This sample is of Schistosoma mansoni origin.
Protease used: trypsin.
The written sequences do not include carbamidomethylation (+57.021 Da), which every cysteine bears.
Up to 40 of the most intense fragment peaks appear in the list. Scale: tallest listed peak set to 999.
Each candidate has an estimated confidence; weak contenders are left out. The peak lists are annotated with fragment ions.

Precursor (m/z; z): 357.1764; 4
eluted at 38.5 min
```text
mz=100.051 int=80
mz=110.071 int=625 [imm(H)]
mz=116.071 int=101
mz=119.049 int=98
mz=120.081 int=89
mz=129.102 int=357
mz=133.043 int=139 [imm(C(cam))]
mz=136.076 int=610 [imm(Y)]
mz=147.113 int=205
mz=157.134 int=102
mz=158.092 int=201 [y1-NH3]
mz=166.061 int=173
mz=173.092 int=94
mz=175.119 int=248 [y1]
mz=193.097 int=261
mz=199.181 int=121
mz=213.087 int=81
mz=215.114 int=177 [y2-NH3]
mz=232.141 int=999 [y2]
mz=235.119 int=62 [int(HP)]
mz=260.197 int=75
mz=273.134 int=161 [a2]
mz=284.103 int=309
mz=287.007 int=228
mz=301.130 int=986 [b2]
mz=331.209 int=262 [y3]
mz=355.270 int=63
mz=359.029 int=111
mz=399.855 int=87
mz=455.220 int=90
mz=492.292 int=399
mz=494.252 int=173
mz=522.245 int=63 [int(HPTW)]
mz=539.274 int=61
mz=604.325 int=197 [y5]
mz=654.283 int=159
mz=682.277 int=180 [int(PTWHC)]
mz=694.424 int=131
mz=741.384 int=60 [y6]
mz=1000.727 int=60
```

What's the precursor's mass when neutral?
Subtract 1.00728 from the m/z and multiply the result by 4: 1424.676 Da.

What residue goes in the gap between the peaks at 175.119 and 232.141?
The spacing comes out at 57.022. That corresponds to glycine (G), residue mass 57.021.

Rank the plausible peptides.
YHPTWHCIVGR (prob. 0.99)

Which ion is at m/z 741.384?
The peak at m/z 741.384 comes from y6, that is, the last 6 residues (HCIVGR), charge 1+.

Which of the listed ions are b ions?
b2.